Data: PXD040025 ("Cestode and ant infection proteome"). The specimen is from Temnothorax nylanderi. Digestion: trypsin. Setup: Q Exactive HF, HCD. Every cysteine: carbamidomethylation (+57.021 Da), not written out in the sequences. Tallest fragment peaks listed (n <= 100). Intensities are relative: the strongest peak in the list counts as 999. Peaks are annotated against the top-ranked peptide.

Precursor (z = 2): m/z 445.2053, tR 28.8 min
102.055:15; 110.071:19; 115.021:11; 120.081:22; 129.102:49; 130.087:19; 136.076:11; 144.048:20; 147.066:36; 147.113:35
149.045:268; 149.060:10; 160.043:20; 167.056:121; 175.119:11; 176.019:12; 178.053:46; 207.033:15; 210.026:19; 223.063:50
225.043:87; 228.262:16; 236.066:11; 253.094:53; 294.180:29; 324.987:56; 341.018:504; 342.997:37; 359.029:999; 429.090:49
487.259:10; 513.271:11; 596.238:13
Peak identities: y(1) +K at 147.11 | y(2) +F at 294.18 | b(2) +DH at 253.09 | b(5) +IDD at 596.24 | y(1)-H2O at 129.10 | y(1)-NH3 at 130.09 | imm H at 110.07 | imm F at 120.08
Candidates:
1) DHIDDFK (90%)
PTMs: none; Precursor error: -1.9 ppm; Bonds covered: 3 of 6; Precursor neutral mass: 888.396 Da